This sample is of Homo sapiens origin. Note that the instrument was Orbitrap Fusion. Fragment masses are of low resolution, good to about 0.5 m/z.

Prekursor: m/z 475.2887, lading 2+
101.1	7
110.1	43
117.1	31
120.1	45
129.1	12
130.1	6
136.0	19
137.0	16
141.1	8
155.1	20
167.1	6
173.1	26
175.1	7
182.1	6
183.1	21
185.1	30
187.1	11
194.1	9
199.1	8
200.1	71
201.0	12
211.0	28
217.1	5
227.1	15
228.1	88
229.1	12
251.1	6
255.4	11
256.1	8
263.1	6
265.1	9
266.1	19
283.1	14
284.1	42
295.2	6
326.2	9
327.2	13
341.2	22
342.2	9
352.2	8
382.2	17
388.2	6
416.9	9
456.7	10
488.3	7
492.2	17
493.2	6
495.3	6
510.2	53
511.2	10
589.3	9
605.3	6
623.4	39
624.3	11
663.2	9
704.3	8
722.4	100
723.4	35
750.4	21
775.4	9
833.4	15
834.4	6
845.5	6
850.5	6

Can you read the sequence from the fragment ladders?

Charge 2+ and m/z 475.2887 put the neutral mass of the precursor at 948.563 Da.

We read the y series from the C-terminus, starting from water plus a proton (19.018):
y? 185.1: +166.1 = a stretch that the mass alone does not identify
y? 284.1: +99.0 = V
y? 510.2: +226.1 = a gap that may be E + P, or L/I + L/I (this step gives no order)
y? 623.4: +113.2 = L/I
y? 722.4: +99.0 = V
y? 850.5: +128.1 = K/Q
The whole peptide (MH+) lies 99.1 above the last y ion, matching V

The b series is read from the N-terminus and starts from a proton (1.007):
b2 228.1: +227.1 = a gap that may be A + R, or K/Q + V, or L/I + N (this step gives no order)
b3 327.2: +99.1 = V

Reading, N- to C-terminus: V(K/Q)VL<gap 226.1>V<gap 166.1> (unresolved stretches are given as masses). Any L could be I.

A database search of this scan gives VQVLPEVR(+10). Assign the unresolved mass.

226.1: PE, 226.095 by calculation
166.1: R(+10), 166.109 by calculation
The whole peptide comes to 948.563 Da, against 948.563 measured.

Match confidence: firm, 99%
Annotated peaks: 167.1 -> y1-H2O, 185.1 -> y1, 200.1 -> a2, 211.0 -> b2-NH3, 228.1 -> b2, 266.1 -> y2-H2O, 284.1 -> y2, 327.2 -> b3, 492.2 -> y4-H2O, 510.2 -> y4, 511.2 -> y4 13C, 605.3 -> y5-H2O, 623.4 -> y5, 624.3 -> y5 13C, 722.4 -> y6, 723.4 -> y6 13C, 833.4 -> y7-NH3, 834.4 -> y7-NH3 13C, 850.5 -> y7